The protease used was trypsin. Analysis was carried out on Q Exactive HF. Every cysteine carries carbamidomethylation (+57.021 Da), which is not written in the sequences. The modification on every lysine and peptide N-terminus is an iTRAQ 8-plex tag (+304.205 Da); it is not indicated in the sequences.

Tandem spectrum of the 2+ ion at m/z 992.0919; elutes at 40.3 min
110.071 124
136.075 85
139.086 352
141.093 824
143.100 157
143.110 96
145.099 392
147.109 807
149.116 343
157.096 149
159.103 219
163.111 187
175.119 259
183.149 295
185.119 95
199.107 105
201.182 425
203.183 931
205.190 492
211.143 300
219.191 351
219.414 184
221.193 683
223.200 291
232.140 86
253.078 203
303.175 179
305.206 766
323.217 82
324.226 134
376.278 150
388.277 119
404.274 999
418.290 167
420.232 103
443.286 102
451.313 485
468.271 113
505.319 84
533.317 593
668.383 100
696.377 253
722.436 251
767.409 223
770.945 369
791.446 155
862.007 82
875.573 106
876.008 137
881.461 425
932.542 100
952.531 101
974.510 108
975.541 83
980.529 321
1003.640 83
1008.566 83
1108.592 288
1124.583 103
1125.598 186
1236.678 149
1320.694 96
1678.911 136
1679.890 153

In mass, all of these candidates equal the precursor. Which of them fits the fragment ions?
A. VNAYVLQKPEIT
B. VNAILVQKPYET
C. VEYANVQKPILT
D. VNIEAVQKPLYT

Answer C: VEYANVQKPILT. The matched b and y ions number 2 for A, 1 for B, 12 for C and 1 for D.

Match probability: 0.99
Assignments: 136.075 (imm(Y)) | 324.226 (internal PIL) | 376.278 (a1) | 404.274 (b1) | 443.286 (y4) | 505.319 (a2) | 533.317 (b2) | 668.383 (a3) | 696.377 (b3) | 767.409 (b4) | 770.945 (b8^2) | 875.573 (y5) | 876.008 (b10^2) | 881.461 (b5) | 932.542 (b11^2) | 952.531 (a6) | 980.529 (b6) | 1003.640 (y6) | 1108.592 (b7)